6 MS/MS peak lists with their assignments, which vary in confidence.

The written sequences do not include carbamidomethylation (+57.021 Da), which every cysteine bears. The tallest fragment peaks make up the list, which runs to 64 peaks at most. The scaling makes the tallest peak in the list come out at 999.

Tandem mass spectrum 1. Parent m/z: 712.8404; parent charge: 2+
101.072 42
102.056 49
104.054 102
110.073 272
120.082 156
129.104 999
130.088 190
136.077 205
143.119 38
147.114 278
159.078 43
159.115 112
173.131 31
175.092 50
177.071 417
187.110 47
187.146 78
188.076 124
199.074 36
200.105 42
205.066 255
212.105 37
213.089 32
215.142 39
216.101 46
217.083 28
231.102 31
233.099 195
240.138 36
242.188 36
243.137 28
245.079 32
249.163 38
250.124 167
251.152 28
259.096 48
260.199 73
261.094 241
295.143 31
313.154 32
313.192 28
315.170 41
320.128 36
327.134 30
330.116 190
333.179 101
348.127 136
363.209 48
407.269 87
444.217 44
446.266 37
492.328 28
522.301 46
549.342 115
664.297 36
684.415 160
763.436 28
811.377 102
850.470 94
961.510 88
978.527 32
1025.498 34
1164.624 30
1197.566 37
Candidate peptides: unidentified
Precursor neutral mass: 1423.666 Da

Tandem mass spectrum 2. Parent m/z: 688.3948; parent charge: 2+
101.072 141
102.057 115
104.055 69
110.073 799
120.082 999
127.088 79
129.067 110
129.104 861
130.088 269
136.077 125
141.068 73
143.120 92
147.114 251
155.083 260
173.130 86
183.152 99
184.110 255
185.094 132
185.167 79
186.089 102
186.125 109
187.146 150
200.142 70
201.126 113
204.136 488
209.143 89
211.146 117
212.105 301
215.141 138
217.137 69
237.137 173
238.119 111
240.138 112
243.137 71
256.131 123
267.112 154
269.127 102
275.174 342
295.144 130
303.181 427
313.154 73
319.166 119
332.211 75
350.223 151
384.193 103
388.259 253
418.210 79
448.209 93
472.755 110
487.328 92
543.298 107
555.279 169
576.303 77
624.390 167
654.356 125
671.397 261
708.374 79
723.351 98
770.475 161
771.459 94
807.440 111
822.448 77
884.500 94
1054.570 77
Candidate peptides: none found
Precursor neutral mass: 1374.775 Da

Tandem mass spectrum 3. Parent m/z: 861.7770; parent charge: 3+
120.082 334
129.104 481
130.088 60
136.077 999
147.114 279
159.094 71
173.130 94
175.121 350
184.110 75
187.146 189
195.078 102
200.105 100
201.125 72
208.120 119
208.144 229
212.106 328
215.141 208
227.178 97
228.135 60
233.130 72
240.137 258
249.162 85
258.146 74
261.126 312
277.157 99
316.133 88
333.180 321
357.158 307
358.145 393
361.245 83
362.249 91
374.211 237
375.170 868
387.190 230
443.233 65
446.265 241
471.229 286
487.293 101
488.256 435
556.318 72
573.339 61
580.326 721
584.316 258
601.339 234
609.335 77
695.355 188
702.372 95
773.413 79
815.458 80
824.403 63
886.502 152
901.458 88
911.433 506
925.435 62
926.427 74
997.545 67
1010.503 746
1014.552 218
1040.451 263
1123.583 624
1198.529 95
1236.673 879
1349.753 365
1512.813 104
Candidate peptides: unknown
Precursor neutral mass: 2582.309 Da

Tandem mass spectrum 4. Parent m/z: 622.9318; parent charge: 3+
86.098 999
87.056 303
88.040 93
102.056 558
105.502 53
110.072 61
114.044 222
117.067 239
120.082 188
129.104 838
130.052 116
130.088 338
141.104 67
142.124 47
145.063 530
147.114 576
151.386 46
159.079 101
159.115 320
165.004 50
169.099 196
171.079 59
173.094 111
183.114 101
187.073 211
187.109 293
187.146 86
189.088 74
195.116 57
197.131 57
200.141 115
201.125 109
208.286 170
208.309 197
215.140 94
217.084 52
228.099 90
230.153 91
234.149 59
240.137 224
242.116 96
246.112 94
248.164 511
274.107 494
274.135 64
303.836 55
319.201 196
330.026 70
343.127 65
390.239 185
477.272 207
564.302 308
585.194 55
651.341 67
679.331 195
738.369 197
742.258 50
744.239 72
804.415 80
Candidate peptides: no confident match
Precursor neutral mass: 1865.774 Da

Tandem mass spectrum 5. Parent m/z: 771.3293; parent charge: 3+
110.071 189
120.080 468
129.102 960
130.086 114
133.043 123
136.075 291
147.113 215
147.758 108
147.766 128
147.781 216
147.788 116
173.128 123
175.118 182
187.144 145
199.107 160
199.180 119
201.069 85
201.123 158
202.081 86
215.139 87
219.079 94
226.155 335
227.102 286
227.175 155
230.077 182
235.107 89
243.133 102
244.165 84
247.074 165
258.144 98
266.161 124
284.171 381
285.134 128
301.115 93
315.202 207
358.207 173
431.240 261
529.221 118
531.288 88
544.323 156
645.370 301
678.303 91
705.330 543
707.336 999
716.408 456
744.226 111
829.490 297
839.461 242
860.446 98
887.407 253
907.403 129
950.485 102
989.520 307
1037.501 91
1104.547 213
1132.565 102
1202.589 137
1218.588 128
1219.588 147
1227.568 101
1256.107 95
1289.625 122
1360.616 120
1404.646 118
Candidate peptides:
* MDNDNNGFDANDCLATLFHK	confident
Molecular formula: C96H142N28O35S2; Theoretical neutral mass: 2310.9634 Da; Precursor neutral mass: 2310.966 Da
Fragment annotation:
immonium H 110.071
immonium F 120.080
y1-H2O+ 129.102
y1-NH3+ 130.086
immonium C(cam) 133.043
y1+ 147.113
a2+ 219.079
b2+ 247.074
y2-H2O+ 266.161
y2+ 284.171
int DAN 301.115
y3+ 431.240
y4+ 544.323
y5+ 645.370
y6+ 716.408
b7-NH3+ 744.226
y7+ 829.490
y8+ 989.520
y9+ 1104.547
y10+ 1218.588
y10+ M+1 1219.588
y11+ 1289.625
y12+ 1404.646

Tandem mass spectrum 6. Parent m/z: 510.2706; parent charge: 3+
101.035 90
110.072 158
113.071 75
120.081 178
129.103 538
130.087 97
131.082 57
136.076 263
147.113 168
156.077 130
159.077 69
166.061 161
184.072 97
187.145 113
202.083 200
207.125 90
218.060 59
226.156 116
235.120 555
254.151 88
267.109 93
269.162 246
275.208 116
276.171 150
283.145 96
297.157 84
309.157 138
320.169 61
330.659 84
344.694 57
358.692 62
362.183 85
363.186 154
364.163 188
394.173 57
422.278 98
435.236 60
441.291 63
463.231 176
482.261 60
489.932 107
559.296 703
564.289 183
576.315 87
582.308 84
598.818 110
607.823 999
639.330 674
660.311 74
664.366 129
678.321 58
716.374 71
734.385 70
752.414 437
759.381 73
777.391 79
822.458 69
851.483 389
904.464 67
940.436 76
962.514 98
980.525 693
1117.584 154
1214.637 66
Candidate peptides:
* [Acetyl]-GTLPHEVIGCFKK isolated at M+1	confident
Molecular formula: C69H110N18O19S; Theoretical neutral mass: 1526.7915 Da; Precursor neutral mass: 1527.790 Da (M+1 peak)
Fragment annotation:
immonium H 110.072
immonium F 120.081
y1-H2O+ 129.103
y1-NH3+ 130.087
y1+ 147.113
int PH-CO 207.125
int GC 218.060
int PH 235.120
int HE 267.109
y2+ 275.208
int FK 276.171
y4-NH3++ 283.145
y5++ 320.169
int PHE 364.163
y3+ 422.278
int PHEV 463.231
y9++ 559.296
int PHEVI 576.315
y4+ 582.308
y10-H2O++ 598.818
y10++ 607.823
y5+ 639.330
y11++ 664.366
y6+ 752.414
y7+ 851.483
y8-H2O+ 962.514
y8+ 980.525
y9+ 1117.584
y10+ 1214.637

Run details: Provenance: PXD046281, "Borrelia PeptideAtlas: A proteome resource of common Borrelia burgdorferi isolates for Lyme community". This sample is of Borreliella burgdorferi origin. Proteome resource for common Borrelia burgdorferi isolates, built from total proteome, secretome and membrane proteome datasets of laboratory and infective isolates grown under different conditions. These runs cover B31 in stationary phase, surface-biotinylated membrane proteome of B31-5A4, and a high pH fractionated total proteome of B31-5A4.